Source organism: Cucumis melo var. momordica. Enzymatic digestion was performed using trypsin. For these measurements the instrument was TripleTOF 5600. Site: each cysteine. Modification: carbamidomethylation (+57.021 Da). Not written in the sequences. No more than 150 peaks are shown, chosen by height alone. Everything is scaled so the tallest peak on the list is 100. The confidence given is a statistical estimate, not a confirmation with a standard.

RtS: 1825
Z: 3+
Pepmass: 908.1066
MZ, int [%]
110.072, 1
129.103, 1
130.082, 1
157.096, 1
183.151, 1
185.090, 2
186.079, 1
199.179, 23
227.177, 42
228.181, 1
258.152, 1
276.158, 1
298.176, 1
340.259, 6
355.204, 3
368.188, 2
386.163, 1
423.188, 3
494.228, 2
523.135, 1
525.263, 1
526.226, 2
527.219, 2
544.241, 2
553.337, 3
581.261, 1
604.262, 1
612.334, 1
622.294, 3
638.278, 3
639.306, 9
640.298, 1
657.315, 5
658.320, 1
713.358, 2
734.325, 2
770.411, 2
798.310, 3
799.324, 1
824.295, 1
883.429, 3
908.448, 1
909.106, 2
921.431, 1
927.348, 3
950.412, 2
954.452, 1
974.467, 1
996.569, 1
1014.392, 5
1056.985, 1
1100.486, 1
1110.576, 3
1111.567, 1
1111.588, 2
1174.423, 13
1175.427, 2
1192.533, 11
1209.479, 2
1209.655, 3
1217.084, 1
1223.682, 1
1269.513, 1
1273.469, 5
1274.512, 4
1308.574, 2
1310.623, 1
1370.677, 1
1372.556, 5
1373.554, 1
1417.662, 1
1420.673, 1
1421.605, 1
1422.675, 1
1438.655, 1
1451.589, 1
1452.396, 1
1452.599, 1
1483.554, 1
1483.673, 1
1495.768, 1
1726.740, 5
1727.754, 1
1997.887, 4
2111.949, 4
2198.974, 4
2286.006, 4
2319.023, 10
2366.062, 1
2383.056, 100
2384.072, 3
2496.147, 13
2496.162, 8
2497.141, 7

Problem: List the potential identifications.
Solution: LILPSSNGTIPEKVVCSECGSAM[+15.9949]EK [very high]

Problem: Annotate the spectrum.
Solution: 2383.056 = y22, 227.177 = b2, 199.179 = a2, 2496.147 = y23, 1174.423 = y10, 2497.141 = y23 iso1, 340.259 = b3, 1273.469 = y11, 1372.556 = y12, 1014.392 = y9, 1726.740 = y15, 2111.949 = y19, 2286.006 = y21, 1997.887 = y18, 2198.974 = y20, 638.278 = y6, 553.337 = int PEKVV, 927.348 = y8, 423.188 = y3, 798.310 = y7, 2384.072 = y22 iso1, 494.228 = y4, 185.090 = int PS, 1209.479 = y11-CH4SO, 1175.427 = y10 iso1, 129.103 = y1-H2O, 581.261 = y5, 996.569 = b10, 298.176 = int LPS, 157.096 = int PS-CO, 276.158 = y2, 2366.062 = y22-NH3, 1373.554 = y12 iso1, 1727.754 = y15 iso1, 228.181 = b2 iso1

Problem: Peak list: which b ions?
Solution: b2, b3 and b10.

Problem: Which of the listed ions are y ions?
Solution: y2, y3, y4, y5, y6, y7, y8, y9, y10, y11, y12, y15, y18, y19, y20, y21, y22 and y23.